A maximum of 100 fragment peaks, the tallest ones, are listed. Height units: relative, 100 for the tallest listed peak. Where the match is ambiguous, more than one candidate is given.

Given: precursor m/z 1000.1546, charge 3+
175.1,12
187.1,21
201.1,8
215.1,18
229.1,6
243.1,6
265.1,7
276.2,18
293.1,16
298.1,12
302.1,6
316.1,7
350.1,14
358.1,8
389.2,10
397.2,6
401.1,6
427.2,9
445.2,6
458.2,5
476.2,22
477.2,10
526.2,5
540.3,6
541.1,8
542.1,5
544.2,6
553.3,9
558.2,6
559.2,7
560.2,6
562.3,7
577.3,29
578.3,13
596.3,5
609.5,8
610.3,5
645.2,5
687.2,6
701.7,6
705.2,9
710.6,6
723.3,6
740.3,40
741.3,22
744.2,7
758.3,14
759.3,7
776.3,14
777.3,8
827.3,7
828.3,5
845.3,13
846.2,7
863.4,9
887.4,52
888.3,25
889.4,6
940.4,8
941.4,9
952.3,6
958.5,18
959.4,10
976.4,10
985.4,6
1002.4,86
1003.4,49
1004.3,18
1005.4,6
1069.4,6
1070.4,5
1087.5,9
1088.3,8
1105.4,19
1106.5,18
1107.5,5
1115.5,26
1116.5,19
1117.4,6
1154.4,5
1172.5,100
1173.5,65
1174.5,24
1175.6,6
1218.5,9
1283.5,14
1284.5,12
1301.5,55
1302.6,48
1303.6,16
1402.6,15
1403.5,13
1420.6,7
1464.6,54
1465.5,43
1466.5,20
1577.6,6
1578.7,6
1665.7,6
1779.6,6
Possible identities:
* TLSSSTQASIEIDSLYEGIDFYTSITR selected as M+1, 0.85
PTMs: none | Elemental formula: C131H205N31O49 | Matched intensity: 70% | Taxon: Homo sapiens | Precursor neutral mass: 2997.442 Da (M+1 peak)
Fragment annotation: 1172.5 = y10 | 1002.4 = y8 | 1173.5 = y10 13C | 1301.5 = y11 | 1464.6 = y12 | 887.4 = y7 | 1003.4 = y8 13C | 1302.6 = y11 13C | 1465.5 = y12 13C | 740.3 = y6 | 577.3 = y5 or b6 | 1115.5 = y9 | 888.3 = y7 13C | 741.3 = y6 13C | 476.2 = y4 | 187.1 = a2 | 1116.5 = y9 13C | 1105.4 = b11 | 276.2 = y2 | 215.1 = b2 | 958.5 = b10-H2O | 1402.6 = b14-H2O | 776.3 = b8 | 758.3 = b8-H2O or b15-H2O(2+) | 1283.5 = y11-H2O | 1403.5 = b14-H2O 13C | 845.3 = b9-H2O | 175.1 = y1 | 389.2 = y3 or b4 | 976.4 = b10 | 553.3 = b11(2+) | 863.4 = b9 | 1087.5 = b11-H2O | 1218.5 = b12 | 705.2 = b7 | 777.3 = b8 13C | 1088.3 = b11-H2O 13C | 1420.6 = b14 | 687.2 = b7-H2O | 723.3 = y6-NH3 | 302.1 = b3 | 558.2 = y9(2+) | 985.4 = y8-NH3 | 1577.6 = y13 | 1578.7 = y13 13C | 1154.4 = y10-H2O

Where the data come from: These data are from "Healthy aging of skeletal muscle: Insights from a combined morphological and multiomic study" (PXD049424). The sample was obtained from Homo sapiens. Recorded for this sample: material: skeletal muscle biopsy; clinical group: healthy (no neuromuscular disorder); extract: whole tissue protein lysate, tryptic digest. Proteins were subjected to digestion with trypsin. Run on Orbitrap Fusion Lumos, fragmented with HCD. Low-resolution MS/MS; allow 0.5 m/z on fragment masses.